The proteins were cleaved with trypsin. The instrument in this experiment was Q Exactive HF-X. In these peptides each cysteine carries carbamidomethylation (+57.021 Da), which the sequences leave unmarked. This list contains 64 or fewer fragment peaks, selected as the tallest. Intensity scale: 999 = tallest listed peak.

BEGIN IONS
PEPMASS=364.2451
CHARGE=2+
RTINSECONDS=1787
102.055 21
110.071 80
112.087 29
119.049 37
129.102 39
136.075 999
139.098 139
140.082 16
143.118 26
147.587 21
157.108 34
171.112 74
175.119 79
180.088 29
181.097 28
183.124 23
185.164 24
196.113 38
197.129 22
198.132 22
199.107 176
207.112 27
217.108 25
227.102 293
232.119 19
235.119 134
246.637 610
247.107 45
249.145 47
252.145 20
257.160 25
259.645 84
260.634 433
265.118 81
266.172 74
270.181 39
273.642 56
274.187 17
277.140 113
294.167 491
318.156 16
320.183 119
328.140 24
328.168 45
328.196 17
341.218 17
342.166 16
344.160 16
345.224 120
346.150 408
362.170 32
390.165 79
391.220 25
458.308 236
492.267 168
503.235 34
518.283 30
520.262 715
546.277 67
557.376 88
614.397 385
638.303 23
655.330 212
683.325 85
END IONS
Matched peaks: y(1) = 175.119, y(2) = 274.187, y(3) = 345.224, y(4) = 458.308, y(5) = 557.376, y(6) = 614.397, b(2) = 171.112, b(3) = 270.181, y(1)-H2O = 157.108, y(2)-NH3 = 257.160, y(3)-NH3 = 328.196, a(2) = 143.118, immonium R-NH3 = 112.087
Possible sequences:
  LGVLAVR [favoured]
  IGVLIGR [outside chance]
The evidence is split between these peptides.